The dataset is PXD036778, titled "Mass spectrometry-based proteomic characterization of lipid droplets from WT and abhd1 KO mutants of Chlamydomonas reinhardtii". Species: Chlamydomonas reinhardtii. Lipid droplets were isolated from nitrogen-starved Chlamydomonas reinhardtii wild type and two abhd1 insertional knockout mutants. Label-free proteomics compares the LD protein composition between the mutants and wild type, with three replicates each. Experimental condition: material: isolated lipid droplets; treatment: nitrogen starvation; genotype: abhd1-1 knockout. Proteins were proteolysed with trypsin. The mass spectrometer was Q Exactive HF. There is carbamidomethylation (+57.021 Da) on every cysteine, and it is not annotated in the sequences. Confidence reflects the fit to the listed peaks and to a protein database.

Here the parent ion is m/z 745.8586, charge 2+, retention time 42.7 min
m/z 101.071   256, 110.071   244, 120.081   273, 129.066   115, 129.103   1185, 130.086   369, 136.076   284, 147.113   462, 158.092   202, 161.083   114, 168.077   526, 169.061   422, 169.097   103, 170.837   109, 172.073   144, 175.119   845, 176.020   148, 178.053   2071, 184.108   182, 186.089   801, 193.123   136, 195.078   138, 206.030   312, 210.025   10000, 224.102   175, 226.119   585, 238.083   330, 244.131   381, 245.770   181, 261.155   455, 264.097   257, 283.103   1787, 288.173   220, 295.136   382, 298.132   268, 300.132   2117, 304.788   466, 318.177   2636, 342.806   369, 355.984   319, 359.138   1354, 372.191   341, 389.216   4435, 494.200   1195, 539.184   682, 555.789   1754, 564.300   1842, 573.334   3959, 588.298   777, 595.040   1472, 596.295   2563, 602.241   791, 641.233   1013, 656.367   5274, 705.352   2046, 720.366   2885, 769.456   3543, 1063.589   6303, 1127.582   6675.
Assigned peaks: 101.071 is a1, 129.103 is y1-H2O, 130.086 is y1-NH3, 147.113 is y1, 158.092 is a2, 168.077 is b2-H2O, 169.061 is b2-NH3, 186.089 is b2, 244.131 is y2-NH3, 261.155 is y2, 283.103 is b3-NH3, 300.132 is b3, 318.177 is y3, 359.138 is PNM[Oxidation] internal, 372.191 is y4-NH3, 389.216 is y4, 494.200 is b5-NH3, 564.300 is y11-CH4SO²⁺, 573.334 is y6, 596.295 is y11²⁺, 641.233 is b6-NH3, 720.366 is y7, 769.456 is y8-CH4SO, 1127.582 is y11-CH4SO
Suggested sequence: QGNPNM[Oxidation]IM[Oxidation]ALAGNK
Match probability: 0.99
Could also be: none
Modifications: oxidation on M6 and oxidation on M8; Formula: C60H103N19O21S2; Calculated monoisotopic mass: 1489.7017 Da; Share of listed intensity explained: 52%; Bonds covered: 8 of 13; Source protein: Uncharacterized protein (CHLRE_12g517400v5, A8J6A0); Location: 112-125; Species: Chlamydomonas reinhardtii; Measured neutral mass: 1489.703 Da